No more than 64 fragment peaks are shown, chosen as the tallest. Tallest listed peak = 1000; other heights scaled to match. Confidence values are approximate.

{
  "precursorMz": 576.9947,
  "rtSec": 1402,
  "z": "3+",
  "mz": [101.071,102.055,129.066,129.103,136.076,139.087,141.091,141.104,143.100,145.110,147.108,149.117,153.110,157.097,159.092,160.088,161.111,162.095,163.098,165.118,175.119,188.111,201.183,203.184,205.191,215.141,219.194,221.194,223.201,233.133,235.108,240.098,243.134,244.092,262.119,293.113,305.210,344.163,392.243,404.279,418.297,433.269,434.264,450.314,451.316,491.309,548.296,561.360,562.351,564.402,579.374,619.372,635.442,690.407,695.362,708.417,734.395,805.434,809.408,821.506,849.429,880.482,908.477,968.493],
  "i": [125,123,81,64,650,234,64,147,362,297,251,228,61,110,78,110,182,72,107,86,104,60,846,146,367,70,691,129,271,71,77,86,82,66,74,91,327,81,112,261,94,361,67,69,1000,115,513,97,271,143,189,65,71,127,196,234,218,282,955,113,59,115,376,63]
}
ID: (itraq8)-QDFNVLEQK(itraq8) - firm
Modifications: an iTRAQ 8-plex tag on the N-terminus and an iTRAQ 8-plex tag on K9
Formula: C63[13C]14H125N19[15N]2O23
Monoisotopic mass: 1727.9668 Da
Precursor mass error: -2.6 ppm
Bonds covered: 8 of 8
Precursor neutral mass: 1727.962 Da
Order not fixed by the main ion series: none
Ions assigned: 101.071 imm(Q) | 102.055 imm(E) | 305.210 whole tag | 433.269 b1 | 451.316 y1 | 548.296 b2 | 561.360 y2-H2O | 562.351 y2-NH3 | 579.374 y2 | 690.407 y3-H2O | 695.362 b3 | 708.417 y3 | 809.408 b4 | 821.506 y4 | 880.482 a5 | 908.477 b5

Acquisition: Origin (species): Acanthochromis polyacanthus. Protease: trypsin. The instrument used was Q Exactive HF.